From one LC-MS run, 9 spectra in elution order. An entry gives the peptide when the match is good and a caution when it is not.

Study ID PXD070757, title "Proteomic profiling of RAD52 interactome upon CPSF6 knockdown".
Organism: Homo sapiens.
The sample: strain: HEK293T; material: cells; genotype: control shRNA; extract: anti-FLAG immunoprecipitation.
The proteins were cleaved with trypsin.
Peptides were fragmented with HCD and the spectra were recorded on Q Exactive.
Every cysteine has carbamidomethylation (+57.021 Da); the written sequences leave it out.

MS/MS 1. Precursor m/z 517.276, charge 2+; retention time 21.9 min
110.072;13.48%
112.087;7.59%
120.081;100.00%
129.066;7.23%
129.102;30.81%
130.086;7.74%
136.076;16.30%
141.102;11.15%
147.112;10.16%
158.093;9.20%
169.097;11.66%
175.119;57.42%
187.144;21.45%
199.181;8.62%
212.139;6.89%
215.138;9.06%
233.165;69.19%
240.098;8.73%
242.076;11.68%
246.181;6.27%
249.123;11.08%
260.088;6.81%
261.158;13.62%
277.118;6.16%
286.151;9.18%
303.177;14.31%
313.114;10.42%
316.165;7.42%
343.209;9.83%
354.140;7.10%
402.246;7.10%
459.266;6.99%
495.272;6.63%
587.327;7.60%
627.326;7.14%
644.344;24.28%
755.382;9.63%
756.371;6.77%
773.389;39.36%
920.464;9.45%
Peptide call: LFEQNVQR, probability 0.95
Modified residues: none; Calculated monoisotopic mass: 1032.5352 Da; Protein: NEDD8-conjugating enzyme Ubc12 (UBE2M, P61081); Location: 159-166
Fragment ions:
- 175.119: y1
- 303.177: y2
- 402.246: y3
- 644.344: y5
- 773.389: y6
- 920.464: y7
- 261.158: b2
- 158.093: y1-NH3
- 286.151: y2-NH3
- 627.326: y5-NH3
- 755.382: y6-H2O
- 233.165: a2
- 249.123: internal-FE-CO
- 277.118: internal-FE
- 112.087: imm(R-NH3)
- 120.081: imm(F)

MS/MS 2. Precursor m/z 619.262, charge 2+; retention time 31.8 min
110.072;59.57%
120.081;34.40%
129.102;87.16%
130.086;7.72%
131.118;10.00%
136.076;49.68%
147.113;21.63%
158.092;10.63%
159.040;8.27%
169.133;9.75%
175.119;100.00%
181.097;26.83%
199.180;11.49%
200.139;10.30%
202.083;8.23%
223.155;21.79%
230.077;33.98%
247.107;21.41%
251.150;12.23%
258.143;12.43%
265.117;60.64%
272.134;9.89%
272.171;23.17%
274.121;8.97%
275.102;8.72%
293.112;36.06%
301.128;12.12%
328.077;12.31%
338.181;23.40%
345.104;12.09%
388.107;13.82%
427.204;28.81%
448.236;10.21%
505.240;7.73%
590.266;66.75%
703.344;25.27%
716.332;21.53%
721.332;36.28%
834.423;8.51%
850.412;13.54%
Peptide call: not identified

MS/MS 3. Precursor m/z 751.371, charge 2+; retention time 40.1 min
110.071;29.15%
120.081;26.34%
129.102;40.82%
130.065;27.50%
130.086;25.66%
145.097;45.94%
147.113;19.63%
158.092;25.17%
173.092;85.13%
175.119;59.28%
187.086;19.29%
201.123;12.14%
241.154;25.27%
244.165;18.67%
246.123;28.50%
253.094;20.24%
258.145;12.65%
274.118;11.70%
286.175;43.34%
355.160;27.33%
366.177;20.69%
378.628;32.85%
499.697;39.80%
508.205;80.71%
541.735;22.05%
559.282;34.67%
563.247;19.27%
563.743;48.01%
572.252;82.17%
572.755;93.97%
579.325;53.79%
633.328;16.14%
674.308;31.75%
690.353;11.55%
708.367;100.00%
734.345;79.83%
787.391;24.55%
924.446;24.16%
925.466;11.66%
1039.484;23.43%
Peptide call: no reliable match

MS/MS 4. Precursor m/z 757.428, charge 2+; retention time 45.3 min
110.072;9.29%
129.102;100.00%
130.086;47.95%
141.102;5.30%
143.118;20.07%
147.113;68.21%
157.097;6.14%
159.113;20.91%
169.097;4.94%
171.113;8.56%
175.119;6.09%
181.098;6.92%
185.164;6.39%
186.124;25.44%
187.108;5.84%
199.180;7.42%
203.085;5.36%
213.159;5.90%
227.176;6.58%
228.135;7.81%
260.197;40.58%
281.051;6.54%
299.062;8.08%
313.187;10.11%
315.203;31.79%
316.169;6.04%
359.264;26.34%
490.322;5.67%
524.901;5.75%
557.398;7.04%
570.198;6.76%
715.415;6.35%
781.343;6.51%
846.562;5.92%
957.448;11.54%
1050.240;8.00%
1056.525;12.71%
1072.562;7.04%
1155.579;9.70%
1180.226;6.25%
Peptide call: unassigned

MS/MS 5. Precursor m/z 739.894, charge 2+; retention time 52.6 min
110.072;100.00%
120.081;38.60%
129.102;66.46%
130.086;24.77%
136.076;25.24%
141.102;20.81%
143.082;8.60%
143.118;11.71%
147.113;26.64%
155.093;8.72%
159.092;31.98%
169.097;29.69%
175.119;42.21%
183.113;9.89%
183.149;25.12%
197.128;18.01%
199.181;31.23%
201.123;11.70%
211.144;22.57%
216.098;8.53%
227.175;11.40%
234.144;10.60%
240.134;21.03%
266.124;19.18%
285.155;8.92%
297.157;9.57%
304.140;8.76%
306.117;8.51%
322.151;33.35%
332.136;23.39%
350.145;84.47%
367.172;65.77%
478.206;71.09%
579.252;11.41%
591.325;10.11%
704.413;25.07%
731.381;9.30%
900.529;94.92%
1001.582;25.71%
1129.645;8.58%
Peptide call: no reliable match

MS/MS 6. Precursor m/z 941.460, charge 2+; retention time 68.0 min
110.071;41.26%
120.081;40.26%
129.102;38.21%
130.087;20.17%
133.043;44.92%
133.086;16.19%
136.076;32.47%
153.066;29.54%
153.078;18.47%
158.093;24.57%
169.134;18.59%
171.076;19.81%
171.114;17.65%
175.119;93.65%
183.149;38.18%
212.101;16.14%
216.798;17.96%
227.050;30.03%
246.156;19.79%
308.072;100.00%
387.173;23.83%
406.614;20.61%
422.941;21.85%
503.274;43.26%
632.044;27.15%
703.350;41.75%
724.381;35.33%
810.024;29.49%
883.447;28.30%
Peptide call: none found

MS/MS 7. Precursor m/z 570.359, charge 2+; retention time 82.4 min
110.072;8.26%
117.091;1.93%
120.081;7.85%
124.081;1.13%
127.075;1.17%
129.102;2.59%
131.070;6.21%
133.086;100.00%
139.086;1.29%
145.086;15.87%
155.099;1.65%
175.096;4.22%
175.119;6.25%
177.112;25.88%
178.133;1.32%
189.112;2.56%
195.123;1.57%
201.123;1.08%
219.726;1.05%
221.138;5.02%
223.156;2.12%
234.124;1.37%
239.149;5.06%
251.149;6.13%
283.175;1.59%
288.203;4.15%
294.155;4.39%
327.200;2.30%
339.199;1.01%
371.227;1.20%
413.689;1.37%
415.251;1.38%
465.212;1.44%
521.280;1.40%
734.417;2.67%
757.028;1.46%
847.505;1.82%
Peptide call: unassigned

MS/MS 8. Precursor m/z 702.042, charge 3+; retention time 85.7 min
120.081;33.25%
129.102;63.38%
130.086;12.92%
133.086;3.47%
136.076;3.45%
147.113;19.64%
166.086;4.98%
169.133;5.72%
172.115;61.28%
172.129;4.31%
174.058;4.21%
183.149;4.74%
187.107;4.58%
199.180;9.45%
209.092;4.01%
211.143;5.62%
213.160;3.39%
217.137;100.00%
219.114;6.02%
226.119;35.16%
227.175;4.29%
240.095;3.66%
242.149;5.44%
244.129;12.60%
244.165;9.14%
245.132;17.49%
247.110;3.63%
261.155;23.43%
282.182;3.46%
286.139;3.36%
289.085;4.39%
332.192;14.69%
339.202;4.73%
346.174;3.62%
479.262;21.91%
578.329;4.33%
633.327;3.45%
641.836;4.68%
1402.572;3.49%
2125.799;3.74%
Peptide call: MLQEDELRDAVLLVFANK, probability 0.90
Modified residues: none; Calculated monoisotopic mass: 2103.1034 Da; Protein: ADP-ribosylation factor 5 (ARF5, P84085); Location: 110-127
Fragment ions:
- 147.113: y1
- 261.155: y2
- 332.192: y3
- 479.262: y4
- 578.329: y5
- 245.132: b2
- 129.102: y1-H2O
- 130.086: y1-NH3
- 244.129: y2-NH3
- 217.137: a2
- 199.180: internal-LL-CO
- 213.160: internal-VL
- 219.114: internal-FA
- 227.175: internal-LL
- 242.149: internal-LQ
- 286.139: internal-DAV
- 120.081: imm(F)

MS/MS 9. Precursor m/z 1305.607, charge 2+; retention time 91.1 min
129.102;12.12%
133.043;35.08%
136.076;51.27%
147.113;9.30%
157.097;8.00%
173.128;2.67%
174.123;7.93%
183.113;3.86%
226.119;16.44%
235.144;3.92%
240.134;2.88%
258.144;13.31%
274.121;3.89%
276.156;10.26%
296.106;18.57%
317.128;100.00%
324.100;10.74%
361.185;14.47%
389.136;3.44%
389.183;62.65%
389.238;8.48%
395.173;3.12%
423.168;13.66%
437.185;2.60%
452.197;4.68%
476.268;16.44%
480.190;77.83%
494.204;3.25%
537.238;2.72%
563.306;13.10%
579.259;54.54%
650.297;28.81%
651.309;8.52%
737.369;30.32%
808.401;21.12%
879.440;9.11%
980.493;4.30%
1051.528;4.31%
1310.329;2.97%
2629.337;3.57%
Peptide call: not identified